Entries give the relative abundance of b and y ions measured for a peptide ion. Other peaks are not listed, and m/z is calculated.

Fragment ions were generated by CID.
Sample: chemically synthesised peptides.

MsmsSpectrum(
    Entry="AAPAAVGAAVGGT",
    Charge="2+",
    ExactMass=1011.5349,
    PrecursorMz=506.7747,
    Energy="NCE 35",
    peakList={481.277: (100.0, "b6"), 532.273: (98.0, "y7"), 631.341: (58.0, "y8"), 382.208: (42.0, "b5"), 609.336: (19.0, "b8"), 779.441: (15.0, "b10"), 404.214: (13.0, "y5"), 680.373: (10.0, "b9"), 475.251: (9.0, "y6"), 702.378: (7.0, "y9"), 311.171: (5.0, "b4"), 333.177: (5.0, "y4"), 538.298: (4.0, "b7"), 893.484: (4.0, "b12"), 234.108: (2.0, "y3"), 240.134: (2.0, "b3"), 836.462: (2.0, "b11"), 870.468: (1.0, "y11")}
)

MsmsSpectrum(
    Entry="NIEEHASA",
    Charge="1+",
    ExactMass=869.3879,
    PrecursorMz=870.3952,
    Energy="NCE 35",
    peakList={694.315: (100.0, "b6"), 781.348: (46.0, "b7"), 623.278: (31.0, "b5"), 385.183: (8.0, "y4"), 643.268: (7.0, "y6"), 514.226: (6.0, "y5"), 486.219: (2.0, "b4"), 756.352: (1.0, "y7")}
)

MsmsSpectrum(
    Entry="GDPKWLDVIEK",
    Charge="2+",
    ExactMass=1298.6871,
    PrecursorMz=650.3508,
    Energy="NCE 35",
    peakList={564.327: (100.0, "y9++"), 902.498: (15.0, "y7"), 488.308: (5.0, "y4"), 716.419: (5.0, "y6"), 621.840: (4.0, "y10++"), 603.335: (3.0, "y5"), 812.394: (3.0, "b7"), 515.800: (2.0, "y8++"), 584.283: (2.0, "b5"), 1153.589: (2.0, "b10"), 512.777: (1.0, "b9++")}
)

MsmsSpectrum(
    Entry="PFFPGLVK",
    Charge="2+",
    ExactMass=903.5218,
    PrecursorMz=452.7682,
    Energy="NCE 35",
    peakList={660.408: (100.0, "y6"), 513.340: (39.0, "y5"), 245.128: (30.0, "b2"), 807.476: (27.0, "y7"), 392.197: (15.0, "b3"), 758.424: (7.0, "b7"), 659.355: (6.0, "b6"), 246.181: (5.0, "y2"), 147.113: (2.0, "y1"), 416.287: (2.0, "y4")}
)

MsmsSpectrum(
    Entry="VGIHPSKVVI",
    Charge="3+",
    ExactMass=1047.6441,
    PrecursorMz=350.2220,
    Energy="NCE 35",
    peakList={475.295: (100.0, "y9++"), 321.713: (20.0, "y6++"), 446.784: (10.0, "y8++"), 407.240: (5.0, "b4"), 642.419: (4.0, "y6"), 390.242: (3.0, "y7++"), 409.748: (3.0, "b8++"), 459.282: (3.0, "b9++"), 157.097: (2.0, "b2"), 132.102: (1.0, "y1")}
)

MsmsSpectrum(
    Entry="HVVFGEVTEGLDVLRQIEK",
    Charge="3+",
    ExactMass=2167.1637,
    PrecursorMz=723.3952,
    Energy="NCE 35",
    peakList={966.525: (100.0, "y17++"), 916.991: (26.0, "y16++"), 1016.060: (17.0, "y18++"), 843.457: (8.0, "y15++"), 237.135: (6.0, "b2"), 1011.536: (6.0, "b18++"), 947.015: (4.0, "b17++"), 585.846: (3.0, "y10++"), 885.552: (3.0, "y7"), 890.473: (3.0, "b16++"), 276.155: (2.0, "y2"), 336.203: (2.0, "b3"), 443.279: (2.0, "y7++"), 691.851: (2.0, "b13++"), 700.891: (2.0, "y12++"), 750.425: (2.0, "y13++"), 768.404: (2.0, "b7"), 826.444: (2.0, "b15++"), 998.494: (2.0, "b9"), 1000.579: (2.0, "y8"), 483.271: (1.0, "b4"), 669.336: (1.0, "b6"), 673.399: (1.0, "y5"), 786.483: (1.0, "y6"), 869.452: (1.0, "b8"), 1170.684: (1.0, "y10")}
)

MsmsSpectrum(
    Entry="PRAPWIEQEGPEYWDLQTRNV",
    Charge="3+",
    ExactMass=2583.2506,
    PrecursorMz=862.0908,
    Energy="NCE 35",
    peakList={777.373: (100.0, "b13++"), 1177.072: (88.6, "b19++"), 927.926: (86.4, "b15++"), 845.448: (70.5, "y7"), 1031.527: (70.5, "y8"), 730.421: (63.6, "y6"), 1048.497: (61.4, "b17++"), 695.841: (54.5, "b12++"), 984.468: (54.5, "b16++"), 721.414: (50.0, "b6"), 710.846: (47.7, "y11++"), 489.278: (45.5, "y4"), 617.337: (45.5, "y5"), 850.457: (40.9, "b7"), 1107.558: (40.9, "b9"), 1164.580: (38.6, "b10"), 739.357: (29.5, "y12++"), 1166.056: (29.5, "y19++"), 1194.590: (29.5, "y9"), 554.283: (27.3, "b9++"), 1099.021: (27.3, "b18++"), 1234.093: (25.0, "b20++"), 608.330: (20.5, "b5"), 978.516: (20.5, "b8"), 582.793: (18.2, "b10++"), 1420.686: (18.2, "y11"), 803.878: (15.9, "y13++"), 932.429: (15.9, "y15++"), 1477.707: (15.9, "y12"), 388.230: (13.6, "y3"), 1130.537: (11.4, "y18++"), 870.412: (9.1, "b14++"), 1390.675: (9.1, "b12"), 425.732: (6.8, "b7++"), 631.320: (6.8, "b11++"), 1323.633: (6.8, "y10"), 1553.738: (6.8, "b13"), 325.198: (4.5, "b3"), 516.267: (4.5, "y8++"), 597.799: (4.5, "y9++"), 988.971: (4.5, "y16++"), 1244.106: (4.5, "y20++"), 1606.750: (4.5, "y13"), 254.161: (2.3, "b2")}
)

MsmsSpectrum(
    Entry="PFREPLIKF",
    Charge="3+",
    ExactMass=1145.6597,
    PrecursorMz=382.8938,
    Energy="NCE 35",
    peakList={166.086: (100.0, "y1"), 373.726: (92.0, "y6++"), 491.298: (54.0, "b8++"), 427.250: (28.0, "b7++"), 525.311: (26.0, "y8++"), 407.265: (15.0, "y3"), 245.128: (14.0, "b2"), 265.640: (12.0, "b4++"), 309.205: (12.0, "y5++"), 451.777: (12.0, "y7++"), 294.181: (11.0, "y2"), 370.708: (10.0, "b6++"), 401.230: (7.0, "b3"), 617.402: (7.0, "y5"), 853.493: (7.0, "b7"), 314.166: (5.0, "b5++"), 201.118: (4.0, "b3++"), 520.349: (4.0, "y4"), 530.272: (4.0, "b4"), 740.409: (3.0, "b6"), 260.678: (1.0, "y4++")}
)

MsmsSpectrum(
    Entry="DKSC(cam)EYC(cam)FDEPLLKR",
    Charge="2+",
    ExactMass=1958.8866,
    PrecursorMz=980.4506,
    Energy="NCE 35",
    peakList={755.477: (100.0, "y6"), 1205.424: (92.0, "b9"), 626.435: (75.0, "y5"), 922.937: (69.0, "y14++"), 858.890: (50.0, "y13++"), 1177.603: (50.0, "y9"), 1340.667: (38.0, "y10"), 1334.466: (37.0, "b10"), 870.504: (30.0, "y7"), 1017.573: (28.0, "y8"), 1090.397: (23.0, "b8"), 1785.782: (18.0, "b14"), 1629.740: (16.0, "y12"), 815.374: (13.0, "y12++"), 943.328: (13.0, "b7"), 1657.687: (13.0, "b13"), 1716.772: (13.0, "y13"), 620.234: (11.0, "b5"), 783.298: (11.0, "b6"), 1469.709: (9.0, "y11"), 529.382: (7.0, "y4"), 416.298: (6.0, "y3"), 735.358: (6.0, "y11++"), 829.347: (6.0, "b13++"), 491.192: (5.0, "b4"), 589.305: (5.0, "y9++"), 716.263: (5.0, "b11++"), 509.290: (4.0, "y8++"), 893.395: (4.0, "b14++"), 670.837: (3.0, "y10++"), 603.216: (2.0, "b9++"), 772.805: (2.0, "b12++"), 1544.603: (2.0, "b12"), 331.161: (1.0, "b3"), 435.756: (1.0, "y7++")}
)

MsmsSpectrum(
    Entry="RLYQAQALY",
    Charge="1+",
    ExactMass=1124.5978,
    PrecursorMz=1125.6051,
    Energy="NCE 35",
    peakList={944.531: (100.0, "b8"), 831.447: (55.0, "b7"), 632.352: (32.0, "b5"), 760.410: (31.0, "b6"), 561.314: (17.0, "b4"), 433.256: (13.0, "b3"), 494.261: (2.0, "y4"), 856.420: (2.0, "y7"), 693.357: (1.0, "y6"), 969.504: (1.0, "y8")}
)

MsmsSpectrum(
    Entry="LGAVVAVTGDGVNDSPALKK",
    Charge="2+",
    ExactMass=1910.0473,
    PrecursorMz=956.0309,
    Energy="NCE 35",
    peakList={1028.573: (100.0, "y10"), 1301.670: (78.0, "y13"), 1200.622: (63.0, "y12"), 643.414: (61.0, "y6"), 883.488: (43.0, "b10"), 1268.648: (34.0, "b14"), 1471.775: (31.0, "y15"), 511.324: (30.0, "b6"), 1400.738: (29.0, "y14"), 1143.600: (23.0, "y11"), 556.382: (22.0, "y5"), 610.392: (22.0, "b7"), 785.925: (22.0, "y16++"), 872.484: (22.0, "y8"), 736.391: (19.0, "y15++"), 440.287: (16.0, "b5"), 711.440: (16.0, "b8"), 1039.578: (13.0, "b12"), 1355.680: (12.0, "b15"), 341.218: (10.0, "b4"), 758.441: (10.0, "y7"), 835.460: (8.0, "y17++"), 882.978: (8.0, "b19++"), 940.510: (8.0, "b11"), 1570.844: (8.0, "y16"), 870.978: (7.0, "y18++"), 971.552: (7.0, "y9"), 651.338: (6.0, "y13++"), 768.461: (6.0, "b9"), 899.489: (6.0, "y19++"), 1636.854: (6.0, "b18"), 1523.770: (5.0, "b17"), 388.292: (3.0, "y3"), 600.815: (3.0, "y12++"), 459.329: (2.0, "y4"), 514.790: (2.0, "y10++"), 700.873: (2.0, "y14++"), 1153.621: (2.0, "b13"), 1764.949: (1.0, "b19")}
)

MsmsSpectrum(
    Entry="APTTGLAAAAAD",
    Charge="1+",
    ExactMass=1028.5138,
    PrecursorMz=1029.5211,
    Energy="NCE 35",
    peakList={825.446: (100.0, "b10"), 896.484: (90.0, "b11"), 754.409: (67.0, "b9"), 683.372: (36.0, "b8"), 612.335: (18.0, "b7"), 541.298: (11.0, "b6"), 861.431: (3.0, "y10"), 659.336: (2.0, "y8"), 760.384: (2.0, "y9"), 602.314: (1.0, "y7"), 958.484: (1.0, "y11")}
)